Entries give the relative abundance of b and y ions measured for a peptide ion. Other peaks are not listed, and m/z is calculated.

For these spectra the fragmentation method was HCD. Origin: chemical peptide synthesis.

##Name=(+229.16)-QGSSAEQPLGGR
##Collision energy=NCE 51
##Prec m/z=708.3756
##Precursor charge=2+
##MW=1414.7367
# m/z (Th),rel_int,Annotation
589.31,1.00,b4
175.12,0.88,y1
660.35,0.83,b5
358.23,0.65,b1
789.39,0.55,b6
502.28,0.51,b3
499.30,0.47,y5
415.25,0.33,b2
289.16,0.31,y3
917.45,0.18,b7
232.14,0.17,y2
627.36,0.15,y6
402.25,0.09,y4
827.44,0.05,y8
756.40,0.04,y7
1058.52,0.04,y11

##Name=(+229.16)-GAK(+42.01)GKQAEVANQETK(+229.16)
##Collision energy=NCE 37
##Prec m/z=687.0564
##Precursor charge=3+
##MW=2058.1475
# m/z (Th),rel_int,Annotation
477.32,1.00,y2
606.37,0.93,y3
376.28,0.69,y1
919.50,0.56,y6
848.47,0.51,y5
734.42,0.43,y4
713.45,0.26,b5
1041.59,0.23,b8
357.23,0.21,b5^2+
841.51,0.20,b6
456.78,0.17,b7^2+
521.30,0.17,b8^2+
1018.57,0.14,y7
1140.66,0.13,b9
570.83,0.12,b9^2+
912.55,0.12,b7
1211.69,0.09,b10
1147.62,0.07,y8
727.40,0.05,b12^2+
421.26,0.04,b6^2+
239.17,0.03,y2^2+
1218.65,0.03,y9

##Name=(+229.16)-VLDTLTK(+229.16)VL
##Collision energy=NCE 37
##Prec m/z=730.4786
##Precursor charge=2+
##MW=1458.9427
# m/z (Th),rel_int,Annotation
557.35,1.00,b3
329.24,0.77,b1
615.40,0.75,b7^2+
664.93,0.51,b8^2+
903.61,0.50,y6
1131.72,0.40,y8
689.48,0.30,y4
442.32,0.27,b2
658.40,0.26,b4
1018.63,0.26,y7
588.43,0.24,y3
771.48,0.23,b5
802.56,0.16,y5
872.53,0.16,b6
231.17,0.14,y2

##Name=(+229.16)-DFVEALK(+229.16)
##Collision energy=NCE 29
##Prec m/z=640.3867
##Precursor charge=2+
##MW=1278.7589
# m/z (Th),rel_int,Annotation
345.20,1.00,b1
935.58,0.93,y6
376.28,0.47,y1
689.44,0.39,y4
720.38,0.37,b4
560.40,0.35,y3
591.33,0.30,b3
492.27,0.28,b2
791.41,0.27,b5
904.50,0.25,b6
788.51,0.24,y5
489.36,0.18,y2

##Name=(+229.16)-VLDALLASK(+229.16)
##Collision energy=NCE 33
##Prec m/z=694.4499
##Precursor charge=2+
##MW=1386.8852
# m/z (Th),rel_int,Annotation
557.35,1.00,b3
831.55,0.71,y6
376.28,0.64,y1
329.24,0.61,b1
534.34,0.56,y3
463.31,0.53,y2
1059.66,0.46,y8
741.47,0.41,b5
647.43,0.36,y4
628.39,0.34,b4
854.55,0.31,b6
925.59,0.30,b7
946.58,0.30,y7
442.32,0.25,b2
760.51,0.20,y5

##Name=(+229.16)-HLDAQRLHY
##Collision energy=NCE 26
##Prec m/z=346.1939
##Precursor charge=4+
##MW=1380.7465
# m/z (Th),rel_int,Annotation
367.23,1.00,b1
475.77,0.88,b6^2+
451.73,0.43,y7^2+
298.17,0.36,b3^2+
182.08,0.33,y1
184.12,0.31,b1^2+
317.52,0.28,b6^3+
532.31,0.28,b7^2+
595.34,0.19,b3
394.21,0.18,y6^2+
319.14,0.10,y2
508.27,0.10,y8^2+
400.90,0.09,b8^3+
716.38,0.08,y5
902.45,0.08,y7
588.33,0.06,y4
787.42,0.06,y6
333.69,0.05,b4^2+
397.72,0.05,b5^2+
480.31,0.05,b2
355.21,0.04,b7^3+
666.38,0.04,b4
240.66,0.02,b2^2+
358.70,0.02,y5^2+
432.22,0.02,y3
794.44,0.02,b5

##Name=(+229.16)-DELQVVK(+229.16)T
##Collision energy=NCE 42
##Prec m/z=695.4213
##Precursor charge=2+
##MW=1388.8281
# m/z (Th),rel_int,Annotation
715.38,1.00,b4
474.24,0.86,b2
345.20,0.72,b1
814.45,0.50,b5
587.32,0.46,b3
477.32,0.36,y2
913.52,0.24,b6
576.39,0.23,y3
675.46,0.15,y4
635.89,0.08,b7^2+
803.52,0.08,y5
916.60,0.05,y6
1045.65,0.04,y7

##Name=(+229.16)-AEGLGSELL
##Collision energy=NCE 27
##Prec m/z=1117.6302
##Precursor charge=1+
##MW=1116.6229
# m/z (Th),rel_int,Annotation
986.54,1.00,b8
873.45,0.94,b7
600.36,0.57,b4
430.25,0.54,b2
744.41,0.31,b6
657.38,0.26,b5
487.27,0.20,b3
301.21,0.16,b1
817.43,0.07,y8
688.39,0.02,y7

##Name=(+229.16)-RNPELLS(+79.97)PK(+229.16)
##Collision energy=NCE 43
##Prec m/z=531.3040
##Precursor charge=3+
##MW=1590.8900
# m/z (Th),rel_int,Annotation
363.71,1.00,b4^2+
473.33,0.85,y2
376.28,0.57,y1
420.25,0.28,b5^2+
250.66,0.23,b2^2+
726.41,0.22,b4
237.17,0.17,y2^2+
193.64,0.15,b1^2+
386.27,0.15,b1
476.79,0.13,b6^2+
839.49,0.12,b5
299.19,0.10,b3^2+
500.31,0.08,b2
597.37,0.03,b3
952.58,0.02,b6

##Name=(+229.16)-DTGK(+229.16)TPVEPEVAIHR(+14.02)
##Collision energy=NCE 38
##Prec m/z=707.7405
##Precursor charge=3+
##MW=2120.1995
# m/z (Th),rel_int,Annotation
643.87,1.00,b8^2+
189.13,0.86,y1
835.48,0.69,y7
841.97,0.56,b12^2+
579.35,0.52,b7^2+
481.29,0.48,b5^2+
756.92,0.48,b10^2+
806.45,0.32,b11^2+
1160.64,0.29,y10
345.20,0.27,b1
430.77,0.19,b4^2+
964.52,0.19,y8
609.38,0.17,y5
889.01,0.17,y14^2+
898.51,0.13,b13^2+
510.31,0.12,y4
418.24,0.10,y7^2+
961.57,0.08,b5
446.24,0.07,b2
738.43,0.07,y6
1286.74,0.07,b8
529.82,0.06,b6^2+
692.40,0.06,b9^2+
838.49,0.06,y13^2+
1261.69,0.06,y11
439.28,0.05,y3
860.52,0.05,b4
326.19,0.04,y2
503.27,0.04,b3
967.04,0.04,b14^2+
1063.59,0.04,y9
631.35,0.03,y11^2+
809.98,0.02,y12^2+
1157.69,0.02,b7

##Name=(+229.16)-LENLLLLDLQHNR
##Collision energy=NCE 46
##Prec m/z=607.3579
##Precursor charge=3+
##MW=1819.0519
# m/z (Th),rel_int,Annotation
586.34,1.00,b3
699.42,0.50,b4
472.30,0.33,b2
667.36,0.22,y5
812.51,0.17,b5
343.25,0.14,b1
782.39,0.12,y6
175.12,0.11,y1
426.22,0.11,y3
895.47,0.08,y7
289.16,0.07,y2
554.28,0.07,y4
1008.56,0.05,y8
925.59,0.02,b6
213.61,0.01,y3^2+